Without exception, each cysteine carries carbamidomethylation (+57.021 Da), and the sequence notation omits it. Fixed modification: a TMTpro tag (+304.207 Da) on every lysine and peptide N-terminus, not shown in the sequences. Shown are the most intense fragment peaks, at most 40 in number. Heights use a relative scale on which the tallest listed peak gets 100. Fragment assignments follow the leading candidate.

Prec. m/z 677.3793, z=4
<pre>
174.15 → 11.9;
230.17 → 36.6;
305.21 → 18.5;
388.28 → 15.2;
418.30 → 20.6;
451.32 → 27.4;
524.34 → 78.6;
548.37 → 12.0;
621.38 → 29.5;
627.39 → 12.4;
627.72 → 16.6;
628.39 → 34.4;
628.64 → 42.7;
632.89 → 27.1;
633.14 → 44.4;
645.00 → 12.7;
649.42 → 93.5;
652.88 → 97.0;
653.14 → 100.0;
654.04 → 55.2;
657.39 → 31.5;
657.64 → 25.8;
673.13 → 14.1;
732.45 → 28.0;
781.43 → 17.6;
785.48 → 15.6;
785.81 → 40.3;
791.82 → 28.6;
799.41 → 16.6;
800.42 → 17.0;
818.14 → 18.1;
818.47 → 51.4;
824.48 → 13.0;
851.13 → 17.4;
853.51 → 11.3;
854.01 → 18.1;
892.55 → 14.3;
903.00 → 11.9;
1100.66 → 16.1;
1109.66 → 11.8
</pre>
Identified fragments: 305.21 (whole tag); 418.30 (b1); 451.32 (y1); 524.34 (b4-H3PO4++); 649.42 (y3); 652.88 (parent-H3PO4++++); 653.14 (parent-H3PO4++++ iso1); 673.13 (parent-NH3++++); 732.45 (y4-H3PO4); 781.43 (y8++)
Candidates:
1. LQKS(ph)PAKMT(ph)PTK [0.99]
Mods: phosphorylation on S4 and phosphorylation on T9
Error: -8.0 ppm
Share of listed intensity explained: 41%
Precursor neutral mass: 2705.488 Da
Order not shown by the fragments: Q2-S4, P5-T9, P10-T11

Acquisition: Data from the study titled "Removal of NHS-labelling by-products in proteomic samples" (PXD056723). The study's record names Homo sapiens and Bos taurus. Tryptic digests labelled with TMTpro, quenched/treated with Tris, hydroxylamine or methylamine (or methanol, ammonium hydroxide for protein mix, 3 h); channels pooled and phosphopeptides enriched with magnetic Zr IMAC beads; LC-MS/MS on Orbitrap Ascend. Conditions of this sample: strain: Expi293; material: cell line tryptic peptides; treatment: pooled quench conditions; extract: phosphopeptide enriched (Zr IMAC); pooled channels: Tris, hydroxylamine, methylamine quench. The peptides come from proteins digested with trypsin. Acquisition details: instrument Orbitrap Ascend, fragmentation HCD.